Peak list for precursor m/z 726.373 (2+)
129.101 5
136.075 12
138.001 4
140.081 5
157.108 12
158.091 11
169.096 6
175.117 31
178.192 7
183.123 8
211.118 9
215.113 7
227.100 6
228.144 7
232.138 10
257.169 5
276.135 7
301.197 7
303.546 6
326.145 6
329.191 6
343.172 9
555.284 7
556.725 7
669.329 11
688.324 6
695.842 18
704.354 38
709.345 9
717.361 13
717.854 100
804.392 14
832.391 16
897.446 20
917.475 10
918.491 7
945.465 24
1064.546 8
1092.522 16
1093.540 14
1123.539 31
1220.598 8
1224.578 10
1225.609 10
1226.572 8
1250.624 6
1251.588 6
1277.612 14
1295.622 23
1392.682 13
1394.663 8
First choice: RATPENYLFQGR
Conf.: high, 99%
Modified residues: none
Elemental formula: C64H98N20O19
Calculated mass: 1450.7317 Da
Intensity explained: 68%
Bonds covered: 10 of 11
From protein: HLA class II histocompatibility antigen, DP beta 1 chain (HLA-DPB1, P04440)
Protein's organism: Homo sapiens
Precursor neutral mass: 1450.731 Da
Termini: one end was not made by the enzyme
Residues whose order the peaks leave open: P4-E5
Fragment matches:
- 136.075: imm. Y
- 157.108: y1-H2O
- 158.091: y1-NH3
- 175.117: y1
- 211.118: b2-NH3
- 215.113: y2-NH3
- 227.100: internal PE
- 228.144: b2
- 232.138: y2
- 301.197: a3
- 329.191: b3
- 343.172: y3-NH3
- 555.284: b5
- 669.329: b6
- 717.361: precursor-H2O^2+
- 717.854: precursor-NH3^2+
- 804.392: a7
- 832.391: b7
- 897.446: y7
- 917.475: a8
- 945.465: b8
- 1064.546: a9
- 1092.522: b9
- 1123.539: y9
- 1220.598: b10
- 1224.578: y10
- 1277.612: b11
- 1295.622: y11

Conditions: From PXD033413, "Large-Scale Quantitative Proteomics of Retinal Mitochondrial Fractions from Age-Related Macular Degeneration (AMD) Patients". The sample analysed here came from Homo sapiens. Conditions of this sample: material: retinal pigment epithelium, organelle-enriched fraction; clinical group: early AMD (Minnesota Grading System stage 2). The protease used was trypsin. The experiment used Orbitrap Fusion Lumos as its mass spectrometer.